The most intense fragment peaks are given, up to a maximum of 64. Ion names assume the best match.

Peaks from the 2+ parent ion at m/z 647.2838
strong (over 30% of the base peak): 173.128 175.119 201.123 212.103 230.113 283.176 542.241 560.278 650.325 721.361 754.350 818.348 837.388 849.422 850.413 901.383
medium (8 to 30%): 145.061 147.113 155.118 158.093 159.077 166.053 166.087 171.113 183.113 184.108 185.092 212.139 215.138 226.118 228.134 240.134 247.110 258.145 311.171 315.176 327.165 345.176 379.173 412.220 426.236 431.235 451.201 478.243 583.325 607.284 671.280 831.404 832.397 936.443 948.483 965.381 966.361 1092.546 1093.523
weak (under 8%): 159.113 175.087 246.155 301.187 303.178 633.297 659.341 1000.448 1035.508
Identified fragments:
158.093	y1-NH3
175.119	y1
212.103	b3-H2O
230.113	b3
311.171	b4-H2O
315.176	y3-CH4SO
379.173	y3
412.220	b5-CH4SO
478.243	y4-CH4SO
542.241	y4
607.284	y5-CH4SO
671.280	y5
754.350	y6-CH4SO
818.348	y6
901.383	y7-CH4SO
965.381	y7
1000.448	y8-CH4SO
ID: AGTVM[Oxidation]FEYGM[Oxidation]R, near certain, 99%
Modified residues: oxidation on M5 and oxidation on M10
Molecular formula: C55H84N14O18S2
Precursor mass error: +0.1 ppm
Taxon: Homo sapiens
Neutral mass: 1292.553 Da

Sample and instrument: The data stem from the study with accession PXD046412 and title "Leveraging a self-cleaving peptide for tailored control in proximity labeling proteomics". Derived from Homo sapiens. Sample conditions: material: cells; extract: streptavidin pull-down of biotinylated proteins. The protease used was trypsin. The measurements were made on Q Exactive HF. Peaks come from MaxQuant's processed lists, in which most multiply charged fragments are given as 1+.